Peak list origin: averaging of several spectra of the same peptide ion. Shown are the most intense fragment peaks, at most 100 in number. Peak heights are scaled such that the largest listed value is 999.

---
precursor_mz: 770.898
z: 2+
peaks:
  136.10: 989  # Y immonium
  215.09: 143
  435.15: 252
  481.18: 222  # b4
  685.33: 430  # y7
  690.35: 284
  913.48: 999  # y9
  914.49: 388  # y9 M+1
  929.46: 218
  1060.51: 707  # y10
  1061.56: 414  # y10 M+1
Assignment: ESTYFLDSVAPIAK
Match probability: 0.60
Lower-ranked matches: other [0.40]

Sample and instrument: The sample comes from Zea mays. Tandem mass spectra were obtained by HCD. Low-resolution MS/MS; allow 0.5 m/z on fragment masses.